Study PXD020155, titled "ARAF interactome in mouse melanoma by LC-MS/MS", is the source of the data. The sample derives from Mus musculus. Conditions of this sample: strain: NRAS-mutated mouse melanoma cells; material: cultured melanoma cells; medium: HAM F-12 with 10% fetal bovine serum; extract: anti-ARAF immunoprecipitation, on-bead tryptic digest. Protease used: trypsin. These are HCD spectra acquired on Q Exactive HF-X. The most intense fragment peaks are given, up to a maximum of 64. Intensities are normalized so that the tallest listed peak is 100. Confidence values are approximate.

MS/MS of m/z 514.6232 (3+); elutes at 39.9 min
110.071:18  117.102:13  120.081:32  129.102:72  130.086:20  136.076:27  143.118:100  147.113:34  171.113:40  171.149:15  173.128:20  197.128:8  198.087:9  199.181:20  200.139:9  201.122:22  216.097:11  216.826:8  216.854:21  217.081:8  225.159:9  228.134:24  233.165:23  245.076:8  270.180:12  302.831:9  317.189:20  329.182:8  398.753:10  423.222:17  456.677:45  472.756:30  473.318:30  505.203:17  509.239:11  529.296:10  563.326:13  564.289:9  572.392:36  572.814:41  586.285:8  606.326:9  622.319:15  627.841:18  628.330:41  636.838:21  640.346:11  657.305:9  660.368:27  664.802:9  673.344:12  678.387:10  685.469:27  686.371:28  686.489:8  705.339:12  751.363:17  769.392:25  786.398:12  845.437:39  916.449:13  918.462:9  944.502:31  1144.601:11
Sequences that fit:
- GIVQSIVGQGYHRK, probability 0.99
Calculated monoisotopic mass: 1540.8474 Da
Precursor mass error: +0.2 ppm
From protein: CCR4-NOT transcription complex subunit 10 (Cnot10, Q8BH15)
Protein positions: 419-432
Taxon: Mus musculus
Neutral mass: 1540.848 Da
Annotated peaks:
a2 143.118
y1-H2O 129.102
y11-NH3 2+ 628.330
y10 2+ 572.814
b2 171.113
y7 845.437
y1 147.113
y8 944.502
y8 2+ 472.756
y12 2+ 686.371
y5 660.368
Y immonium 136.076
internal VQ 228.134
internal SI 201.122
y11 2+ 636.838
y1-NH3 130.086
internal SI-CO 173.128
H immonium 110.071
y11-H2O 2+ 627.841
y7 2+ 423.222
b3 270.180
internal QS 216.097
y10 1144.601
y9 2+ 529.296
internal QS-H2O 198.087
internal VQ-CO 200.139
internal QSI 329.182